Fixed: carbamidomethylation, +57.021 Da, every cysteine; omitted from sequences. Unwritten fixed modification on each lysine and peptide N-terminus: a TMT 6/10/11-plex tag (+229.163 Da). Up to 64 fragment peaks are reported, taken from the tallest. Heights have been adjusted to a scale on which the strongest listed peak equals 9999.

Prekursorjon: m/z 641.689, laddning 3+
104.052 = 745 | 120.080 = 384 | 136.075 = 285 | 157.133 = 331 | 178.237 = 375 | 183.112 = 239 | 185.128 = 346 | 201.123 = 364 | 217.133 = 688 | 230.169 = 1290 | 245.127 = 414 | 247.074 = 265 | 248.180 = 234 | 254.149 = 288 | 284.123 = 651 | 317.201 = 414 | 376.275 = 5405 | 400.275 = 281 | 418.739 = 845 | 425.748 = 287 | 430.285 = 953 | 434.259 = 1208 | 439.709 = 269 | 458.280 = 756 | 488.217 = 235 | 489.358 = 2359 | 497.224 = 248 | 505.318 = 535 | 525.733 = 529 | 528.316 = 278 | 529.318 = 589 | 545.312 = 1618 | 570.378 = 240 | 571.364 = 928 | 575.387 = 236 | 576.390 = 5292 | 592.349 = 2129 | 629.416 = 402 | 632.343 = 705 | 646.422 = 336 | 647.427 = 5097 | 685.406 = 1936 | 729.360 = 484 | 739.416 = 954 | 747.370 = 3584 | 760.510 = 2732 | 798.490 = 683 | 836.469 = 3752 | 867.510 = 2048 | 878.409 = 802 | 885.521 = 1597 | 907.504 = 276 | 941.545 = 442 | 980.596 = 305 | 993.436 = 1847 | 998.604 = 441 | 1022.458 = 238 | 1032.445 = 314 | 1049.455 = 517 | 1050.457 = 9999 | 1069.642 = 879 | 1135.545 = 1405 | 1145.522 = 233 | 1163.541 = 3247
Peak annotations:
104.052 immonium M
157.133 internal-LA-28
183.112 internal-SL-18
185.128 internal-LA
201.123 internal-SL
230.169 whole tag
247.074 internal-DM
317.201 b1
376.275 y1
430.285 b2
489.358 y2
545.312 b3
576.390 y3
629.416 y4-18
632.343 b4
647.427 y4
729.360 b5-18
747.370 b5
760.510 y5
878.409 b6
993.436 b7
1022.458 a8
1032.445 b8-18
1050.457 b8
1135.545 a9
1145.522 b9-18
1163.541 b9
ID: SLN[+0.9840]SDMDGILASLK
Assignment confidence: 99%
PTMs: deamidation on N3 | Molecular formula: C77[13C]8H145N17[15N]2O28S | Explained intensity: 65%

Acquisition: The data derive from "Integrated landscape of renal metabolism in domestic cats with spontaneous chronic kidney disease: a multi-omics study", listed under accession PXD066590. Organism of origin: Felis catus. Sample details: material: kidney cortex. Enzyme: trypsin. The mass spectrometer used for acquisition was Orbitrap Fusion Lumos.